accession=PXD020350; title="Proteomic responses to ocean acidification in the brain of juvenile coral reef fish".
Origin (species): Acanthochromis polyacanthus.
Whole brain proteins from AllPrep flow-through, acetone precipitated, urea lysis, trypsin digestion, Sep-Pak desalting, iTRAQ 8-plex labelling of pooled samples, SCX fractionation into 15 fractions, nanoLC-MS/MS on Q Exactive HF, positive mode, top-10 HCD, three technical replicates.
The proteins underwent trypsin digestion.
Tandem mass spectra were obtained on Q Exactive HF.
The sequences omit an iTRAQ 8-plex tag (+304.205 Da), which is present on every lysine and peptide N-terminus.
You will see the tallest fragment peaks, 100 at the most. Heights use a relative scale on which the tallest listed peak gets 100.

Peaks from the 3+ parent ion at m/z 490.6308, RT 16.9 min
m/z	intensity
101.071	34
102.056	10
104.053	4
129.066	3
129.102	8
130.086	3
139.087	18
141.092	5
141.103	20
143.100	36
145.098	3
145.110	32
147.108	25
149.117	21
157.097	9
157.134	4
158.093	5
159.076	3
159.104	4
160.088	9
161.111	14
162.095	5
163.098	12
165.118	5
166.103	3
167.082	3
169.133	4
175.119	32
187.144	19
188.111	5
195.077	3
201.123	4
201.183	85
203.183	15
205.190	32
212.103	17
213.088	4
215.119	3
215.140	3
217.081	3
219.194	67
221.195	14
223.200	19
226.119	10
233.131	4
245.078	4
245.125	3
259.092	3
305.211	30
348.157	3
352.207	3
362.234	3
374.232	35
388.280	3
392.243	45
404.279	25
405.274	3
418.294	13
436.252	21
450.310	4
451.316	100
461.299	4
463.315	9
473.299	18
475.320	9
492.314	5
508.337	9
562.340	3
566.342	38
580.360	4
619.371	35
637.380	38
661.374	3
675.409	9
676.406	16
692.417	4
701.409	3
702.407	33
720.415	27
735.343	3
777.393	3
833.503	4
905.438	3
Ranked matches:
1. SVQTLADK (0.99)
Modified residues: only the fixed ones | Chemical formula: C50[13C]14H112N16[15N]2O20 | Calculated mass: 1468.8711 Da | Error: -0.3 ppm | Intensity explained: 34% | Bonds covered: 6 of 7 | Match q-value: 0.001 | Protein: F-actin-capping protein subunit beta (A0A3Q1EDM9) | Precursor neutral mass: 1468.871 Da | Order not shown by the fragments: V2-Q3
Peak identities: 451.316 -> y(1)+, 566.342 -> y(2)+, 637.380 -> y(3)+, 392.243 -> b(1)+, 619.371 -> b(3)+, 720.415 -> b(4)+, 833.503 -> b(5)+, 473.299 -> b(2)-H2O+, 702.407 -> b(4)-H2O+, 463.315 -> a(2)+, 692.417 -> a(4)+, 101.071 -> imm(Q), 305.211 -> whole tag